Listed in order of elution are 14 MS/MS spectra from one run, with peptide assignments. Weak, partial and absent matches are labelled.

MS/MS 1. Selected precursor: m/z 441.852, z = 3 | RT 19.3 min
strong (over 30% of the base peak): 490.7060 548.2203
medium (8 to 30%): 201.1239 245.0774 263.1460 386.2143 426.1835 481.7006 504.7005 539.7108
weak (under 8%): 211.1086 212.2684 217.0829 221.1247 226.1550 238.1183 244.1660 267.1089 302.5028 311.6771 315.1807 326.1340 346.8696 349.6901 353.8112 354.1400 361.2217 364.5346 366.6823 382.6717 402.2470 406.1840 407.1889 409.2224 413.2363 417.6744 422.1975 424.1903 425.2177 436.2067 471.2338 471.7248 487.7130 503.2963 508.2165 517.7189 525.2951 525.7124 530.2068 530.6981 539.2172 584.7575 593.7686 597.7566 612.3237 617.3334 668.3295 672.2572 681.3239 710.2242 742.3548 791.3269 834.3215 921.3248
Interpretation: EVDEC[Cysteinyl]SRPNR
Probability correct: 0.90
Bond coverage: 6 of 9
Fragment matches: 201.1239 a2, 211.1086 b2-H2O, 217.0829 internal-DE-CO, 245.0774 internal-DE, 263.1460 y4-NH3²⁺, 315.1807 y5²⁺, 326.1340 b3-H2O, 386.2143 y3, 417.6744 y6-NH3²⁺, 426.1835 y6²⁺, 481.7006 y7-H2O²⁺, 490.7060 y7²⁺, 525.2951 y4-NH3, 539.2172 y8-H2O²⁺, 539.7108 y8-NH3²⁺, 548.2203 y8²⁺, 597.7566 y9²⁺, 612.3237 y5-NH3, 834.3215 y6-NH3, 921.3248 b7-NH3

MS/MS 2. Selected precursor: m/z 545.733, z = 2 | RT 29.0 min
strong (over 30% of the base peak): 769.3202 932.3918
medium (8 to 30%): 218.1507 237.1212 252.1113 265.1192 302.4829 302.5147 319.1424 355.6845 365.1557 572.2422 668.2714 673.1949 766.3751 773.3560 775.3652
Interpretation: GTYTDC[Cysteinyl]AIK
Probability correct: 0.35
Fragment matches: 237.1212 internal-TY-CO, 265.1192 internal-TY, 668.2714 y5, 769.3202 y6, 932.3918 y7

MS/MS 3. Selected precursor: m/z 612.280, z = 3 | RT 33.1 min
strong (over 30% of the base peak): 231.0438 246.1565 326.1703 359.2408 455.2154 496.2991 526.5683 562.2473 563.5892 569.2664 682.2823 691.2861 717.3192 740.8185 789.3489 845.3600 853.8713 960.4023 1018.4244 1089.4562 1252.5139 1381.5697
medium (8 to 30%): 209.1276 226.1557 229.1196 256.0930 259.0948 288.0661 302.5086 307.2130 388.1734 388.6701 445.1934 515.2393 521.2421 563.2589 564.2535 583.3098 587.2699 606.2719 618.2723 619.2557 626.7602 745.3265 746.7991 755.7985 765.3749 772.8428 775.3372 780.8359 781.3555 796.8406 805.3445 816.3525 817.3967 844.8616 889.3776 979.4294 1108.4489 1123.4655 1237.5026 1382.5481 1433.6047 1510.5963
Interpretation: KPVEEYANC[Glutathione]HLAR
Probability correct: 0.90
Bond coverage: 10 of 12
Fragment matches: 209.1276 b2-NH3, 226.1557 b2, 229.1196 internal-VE, 246.1565 y2, 259.0948 internal-EE, 307.2130 b3-H2O, 326.1703 internal-PVE, 359.2408 y3, 455.2154 internal-PVEE, 496.2991 y4, 583.3098 b5, 606.2719 precursor-H2O³⁺, 626.7602 y8²⁺, 682.2823 y9-H2O²⁺, 691.2861 y9²⁺, 746.7991 y10-H2O²⁺, 755.7985 y10²⁺, 796.8406 y11-NH3²⁺, 805.3445 y11²⁺, 817.3967 b7, 844.8616 y12-H2O²⁺, 845.3600 y12-NH3²⁺, 853.8713 y12²⁺, 1018.4244 y6, 1089.4562 y7, 1252.5139 y8, 1381.5697 y9, 1510.5963 y10

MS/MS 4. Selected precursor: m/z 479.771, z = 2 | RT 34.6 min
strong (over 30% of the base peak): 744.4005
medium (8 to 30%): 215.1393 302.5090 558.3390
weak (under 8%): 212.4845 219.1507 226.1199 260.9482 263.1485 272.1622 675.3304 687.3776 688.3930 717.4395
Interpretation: TLGEGQVVR
Probability correct: 0.80
Fragment matches: 215.1393 b2, 272.1622 b3, 558.3390 y5, 687.3776 y6, 744.4005 y7

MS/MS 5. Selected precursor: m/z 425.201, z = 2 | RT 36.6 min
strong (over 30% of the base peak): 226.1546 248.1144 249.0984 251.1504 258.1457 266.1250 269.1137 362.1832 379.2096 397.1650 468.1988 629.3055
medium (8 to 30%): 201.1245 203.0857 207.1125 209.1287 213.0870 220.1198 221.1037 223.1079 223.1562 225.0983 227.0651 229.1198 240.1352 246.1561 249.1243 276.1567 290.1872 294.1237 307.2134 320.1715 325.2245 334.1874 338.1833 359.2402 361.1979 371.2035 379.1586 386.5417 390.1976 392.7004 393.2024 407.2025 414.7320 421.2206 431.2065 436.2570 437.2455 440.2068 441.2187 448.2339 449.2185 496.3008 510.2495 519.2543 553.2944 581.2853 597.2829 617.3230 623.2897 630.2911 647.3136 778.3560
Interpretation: AMQHISY
Probability correct: 0.95
Bond coverage: 5 of 6
Fragment matches: 203.0857 b2, 269.1137 y2, 440.2068 a4, 468.1988 b4, 519.2543 y4, 553.2944 a5, 581.2853 b5, 629.3055 y5-H2O, 630.2911 y5-NH3, 647.3136 y5, 778.3560 y6

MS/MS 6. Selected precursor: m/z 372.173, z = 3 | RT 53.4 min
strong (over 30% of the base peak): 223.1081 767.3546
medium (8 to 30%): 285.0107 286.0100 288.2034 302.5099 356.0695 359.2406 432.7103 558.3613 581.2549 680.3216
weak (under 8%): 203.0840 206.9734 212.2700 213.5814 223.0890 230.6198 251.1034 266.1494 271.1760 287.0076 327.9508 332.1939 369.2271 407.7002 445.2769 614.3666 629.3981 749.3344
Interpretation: SYPSVC[Cysteinyl]ALR
Probability correct: 0.90
Bond coverage: 6 of 8
Fragment matches: 223.1081 a2, 251.1034 b2, 271.1760 y2-NH3, 288.2034 y2, 359.2406 y3, 432.7103 y7²⁺, 581.2549 y4, 680.3216 y5, 767.3546 y6

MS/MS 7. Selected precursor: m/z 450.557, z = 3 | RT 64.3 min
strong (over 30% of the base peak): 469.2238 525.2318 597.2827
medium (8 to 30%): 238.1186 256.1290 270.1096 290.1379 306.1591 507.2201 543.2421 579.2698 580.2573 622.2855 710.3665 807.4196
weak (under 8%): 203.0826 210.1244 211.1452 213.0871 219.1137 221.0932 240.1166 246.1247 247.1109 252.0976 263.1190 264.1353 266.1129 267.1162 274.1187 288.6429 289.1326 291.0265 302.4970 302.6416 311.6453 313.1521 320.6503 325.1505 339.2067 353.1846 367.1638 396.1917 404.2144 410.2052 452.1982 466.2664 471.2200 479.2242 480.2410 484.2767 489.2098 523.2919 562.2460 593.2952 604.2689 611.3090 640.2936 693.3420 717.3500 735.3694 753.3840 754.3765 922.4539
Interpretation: EKGP[Oxidation]DPLQYMR
Probability correct: 0.25
Fragment matches: 211.1452 internal-PL, 213.0871 internal-DP, 263.1190 b5-H2O²⁺, 289.1326 y2-NH3, 306.1591 y2, 311.6453 b6-H2O²⁺, 320.6503 b6²⁺, 404.2144 y6²⁺, 410.2052 b4-H2O, 452.1982 y3-NH3, 469.2238 y3, 525.2318 b5-H2O, 543.2421 b5, 579.2698 b10-H2O²⁺, 580.2573 y4-NH3, 597.2827 y4, 622.2855 b6-H2O, 640.2936 b6, 693.3420 y5-NH3, 710.3665 y5, 735.3694 b7-H2O, 753.3840 b7, 807.4196 y6, 922.4539 y7

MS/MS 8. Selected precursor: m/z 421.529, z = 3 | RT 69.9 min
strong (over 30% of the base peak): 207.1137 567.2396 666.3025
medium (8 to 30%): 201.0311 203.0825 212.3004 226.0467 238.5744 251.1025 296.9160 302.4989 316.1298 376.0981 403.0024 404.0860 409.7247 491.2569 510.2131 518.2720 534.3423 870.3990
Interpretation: AYGTGFVGC[Cysteinyl]LR
Probability correct: 0.40
Fragment matches: 207.1137 a2, 510.2131 y3, 567.2396 y4, 666.3025 y5, 870.3990 y7

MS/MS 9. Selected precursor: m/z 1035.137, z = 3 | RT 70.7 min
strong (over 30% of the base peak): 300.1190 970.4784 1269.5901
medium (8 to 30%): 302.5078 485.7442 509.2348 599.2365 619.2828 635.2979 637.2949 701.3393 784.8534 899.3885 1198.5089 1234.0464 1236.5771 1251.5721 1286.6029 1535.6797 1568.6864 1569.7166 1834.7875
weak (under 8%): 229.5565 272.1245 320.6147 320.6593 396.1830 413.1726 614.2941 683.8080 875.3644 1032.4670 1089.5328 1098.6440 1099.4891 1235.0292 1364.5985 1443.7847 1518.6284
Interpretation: GP[Oxidation]P[Oxidation]GPAGAP[Oxidation]GPQGFQGNP[Oxidation]GEP[Oxidation]GEP[Oxidation]GVSGPMGPR
Probability correct: 0.35
Fragment matches: 300.1190 internal-P[Oxidation]GE, 485.7442 y10²⁺, 509.2348 b6, 619.2828 b8-H2O, 635.2979 y13²⁺, 637.2949 b8, 701.3393 y7, 784.8534 y16²⁺, 970.4784 y10, 1032.4670 b12, 1234.0464 y25²⁺, 1236.5771 b14, 1251.5721 y13-H2O, 1269.5901 y13, 1535.6797 b17, 1568.6864 y16, 1834.7875 b20

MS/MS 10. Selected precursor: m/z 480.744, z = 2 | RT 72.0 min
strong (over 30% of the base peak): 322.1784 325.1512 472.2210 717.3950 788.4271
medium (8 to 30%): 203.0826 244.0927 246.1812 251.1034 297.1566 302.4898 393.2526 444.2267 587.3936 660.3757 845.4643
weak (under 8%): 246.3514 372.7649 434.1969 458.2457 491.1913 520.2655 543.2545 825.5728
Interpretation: DGAGD[Dehydrated]VAFVK
Probability correct: 0.85
Bond coverage: 6 of 9
Fragment matches: 244.0927 b3, 246.1812 y2, 322.1784 y6-NH3²⁺, 325.1512 internal-AGD[Dehydrated]V, 393.2526 y3, 472.2210 precursor-NH3²⁺, 660.3757 y6, 717.3950 y7, 788.4271 y8, 845.4643 y9

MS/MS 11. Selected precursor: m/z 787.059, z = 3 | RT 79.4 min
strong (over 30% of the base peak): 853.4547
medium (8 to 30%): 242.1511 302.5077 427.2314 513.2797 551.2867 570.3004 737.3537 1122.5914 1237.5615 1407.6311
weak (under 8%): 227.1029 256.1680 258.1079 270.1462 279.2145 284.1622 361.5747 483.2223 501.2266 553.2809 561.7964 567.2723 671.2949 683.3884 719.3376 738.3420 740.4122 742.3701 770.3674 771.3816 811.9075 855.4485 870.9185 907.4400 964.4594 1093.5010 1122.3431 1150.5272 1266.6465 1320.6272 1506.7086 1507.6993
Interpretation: GEP[Oxidation]GPP[Oxidation]GLP[Oxidation]GSVGSP[Oxidation]GVP[Oxidation]GIGPP[Oxidation]GAR
Probability correct: 0.35
Fragment matches: 258.1079 internal-P[Oxidation]GS, 270.1462 internal-P[Oxidation]GV, 284.1622 internal-P[Oxidation]GL, 427.2314 y9²⁺, 513.2797 y5, 551.2867 internal-P[Oxidation]GPP[Oxidation]GL, 553.2809 y6-NH3, 561.7964 y12²⁺, 570.3004 y6, 683.3884 y7, 719.3376 b8-H2O, 737.3537 b8, 740.4122 y8, 811.9075 y18²⁺, 853.4547 y9, 1093.5010 b12, 1122.5914 y12, 1150.5272 b13, 1237.5615 b14, 1266.6465 y14, 1407.6311 b16, 1506.7086 b17, 1507.6993 b17 iso1

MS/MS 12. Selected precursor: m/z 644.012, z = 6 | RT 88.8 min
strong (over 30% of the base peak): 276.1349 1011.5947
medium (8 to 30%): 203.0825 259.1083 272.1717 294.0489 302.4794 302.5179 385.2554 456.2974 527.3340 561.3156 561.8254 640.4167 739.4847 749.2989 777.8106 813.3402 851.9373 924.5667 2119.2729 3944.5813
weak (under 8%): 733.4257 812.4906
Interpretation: M[Oxidation]KLC[Carbamidomethyl]SLAVLVPIVLFC[Carbamidomethyl]EQ[Deamidated]HVFAFQSGQVLAALPR
Probability correct: 0.30
Other candidates: M[Oxidation]KLC[Carbamidomethyl]SLAVLVPIVLFC[Carbamidomethyl]EQHVFAFQSGQVLAALPR picked at isotope +1 (prob. 0.30); M[Oxidation]KLC[Carbamidomethyl]SLAVLVPIVLFC[Carbamidomethyl]EQHVFAFQ[Deamidated]SGQVLAALPR (prob. 0.20)
The extra dalton could be deamidation or an isotope peak.
Fragment matches for the first candidate: 259.1083 b2-NH3, 272.1717 y2, 276.1349 b2, 385.2554 y3, 456.2974 y4, 527.3340 y5, 561.3156 y11-H2O²⁺, 561.8254 y11-NH3²⁺, 640.4167 y6, 739.4847 y7, 924.5667 y9, 1011.5947 y10

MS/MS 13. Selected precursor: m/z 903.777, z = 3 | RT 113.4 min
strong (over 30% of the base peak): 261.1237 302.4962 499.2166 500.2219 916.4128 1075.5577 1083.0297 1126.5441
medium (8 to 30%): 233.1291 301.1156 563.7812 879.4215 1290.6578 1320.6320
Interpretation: HYTLNSEAPLYVGGMPVDVNSAAFR picked at isotope +1
Probability correct: 0.60
Fragment matches: 563.7812 b10²⁺, 879.4215 y8, 916.4128 b8, 1075.5577 y10, 1126.5441 b10, 1320.6320 y13

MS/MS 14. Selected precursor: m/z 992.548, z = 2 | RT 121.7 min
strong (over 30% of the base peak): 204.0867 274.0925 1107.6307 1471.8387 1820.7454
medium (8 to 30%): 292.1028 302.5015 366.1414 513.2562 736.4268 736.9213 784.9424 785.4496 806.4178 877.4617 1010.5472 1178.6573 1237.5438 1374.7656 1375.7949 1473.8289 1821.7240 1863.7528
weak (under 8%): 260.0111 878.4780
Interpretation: LAACGPPPVAPPAAVAAVAGGAR
Probability correct: 0.60
Fragment matches: 513.2562 b6, 736.4268 y17²⁺, 784.9424 y18²⁺, 785.4496 y18²⁺ iso1, 806.4178 b9, 877.4617 b10, 1107.6307 y13, 1178.6573 y14, 1374.7656 y16, 1471.8387 y17

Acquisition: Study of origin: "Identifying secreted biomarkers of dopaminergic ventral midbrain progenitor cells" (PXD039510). organism=Homo sapiens. Day 17 low-protein (0.2% N2) culture supernatant: urea denaturation, DTT/IAA, ethanol precipitation, trypsin digestion, iRT peptides; vesicles enriched by ultracentrifugation. Label-free DDA/DIA on Q Exactive HF-X. Conditions of this sample: method: label-free LC-MS/MS, Q Exactive HF-X. Enzyme: trypsin. Ion dissociation was performed by HCD.